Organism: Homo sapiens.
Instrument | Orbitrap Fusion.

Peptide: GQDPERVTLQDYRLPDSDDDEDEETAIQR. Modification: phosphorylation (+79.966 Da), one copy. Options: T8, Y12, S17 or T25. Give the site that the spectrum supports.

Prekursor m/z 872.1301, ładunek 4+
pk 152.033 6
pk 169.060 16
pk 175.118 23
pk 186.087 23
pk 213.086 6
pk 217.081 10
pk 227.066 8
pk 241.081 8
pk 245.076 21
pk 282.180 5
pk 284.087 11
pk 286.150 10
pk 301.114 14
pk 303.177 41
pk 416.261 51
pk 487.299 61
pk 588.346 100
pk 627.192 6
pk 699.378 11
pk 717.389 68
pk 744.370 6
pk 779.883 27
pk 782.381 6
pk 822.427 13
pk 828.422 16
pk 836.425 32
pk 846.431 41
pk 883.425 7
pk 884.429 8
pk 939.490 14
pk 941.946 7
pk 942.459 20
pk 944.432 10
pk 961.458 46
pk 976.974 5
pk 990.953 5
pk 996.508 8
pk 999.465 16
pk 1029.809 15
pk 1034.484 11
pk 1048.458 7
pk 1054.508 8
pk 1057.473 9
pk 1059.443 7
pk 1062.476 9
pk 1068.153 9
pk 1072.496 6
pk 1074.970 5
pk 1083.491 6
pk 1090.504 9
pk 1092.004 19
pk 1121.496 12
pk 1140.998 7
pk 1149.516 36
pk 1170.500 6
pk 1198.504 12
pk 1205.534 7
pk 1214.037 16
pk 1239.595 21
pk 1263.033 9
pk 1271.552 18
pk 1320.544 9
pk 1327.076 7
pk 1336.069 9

Agreement with b13(2+) at 779.883, b14(2+) at 836.425 and b16(2+) at 942.459 is found for S17 but not for Y12. y5 at 588.346, y6 at 717.389 and y8 at 961.458 can be explained by S17 but not by T25. For b13(2+) at 779.883, b14(2+) at 836.425 and b11 at 1239.595, S17 gives a match and placement on T8 gives none. The peptide is GQDPERVTLQDYRLPDS(+79.97)DDDEDEETAIQR, with the modification on S17.

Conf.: confident, 99%
Fragment annotation: 175.118 [y1 +R], 303.177 [y2 +Q], 416.261 [y3 +I], 487.299 [y4 +A], 588.346 [y5 +T], 717.389 [y6 +E], 846.431 [y7 +E], 961.458 [y8 +D], 1090.504 [y9 +E], 1205.534 [y10 +D], 1320.544 [y11 +D], 1062.476 [y26(3+)], 186.087 [b2 +GQ], 301.114 [b3 +D], 782.381 [b7], 883.425 [b8 +T], 996.508 [b9 +L], 1239.595 [b11 +QD], 779.883 [b13(2+) +YR], 836.425 [b14(2+) +L], 942.459 [b16(2+) +PD], 1140.998 [b19(2+) +S(+79.97)DD], 1198.504 [b20(2+) +D], 1263.033 [b21(2+) +E], 286.150 [y2-NH3], 699.378 [y6-H2O], 828.422 [y7-H2O], 944.432 [y8-NH3], 1072.496 [y9-H2O], 169.060 [b2-NH3], 284.087 [b3-NH3], 976.974 [b17-H3PO4(2+)], 1034.484 [b18-H3PO4(2+)], 1074.970 [b18-NH3(2+)], 1092.004 [b19-H3PO4(2+)], 1149.516 [b20-H3PO4(2+)], 1214.037 [b21-H3PO4(2+)], 1271.552 [b22-H3PO4(2+)], 1336.069 [b23-H3PO4(2+)], 213.086 [internal DP], 217.081 [internal DE-CO], 227.066 [internal DE-H2O], 245.076 [internal DE], 884.429 [b8 iso1]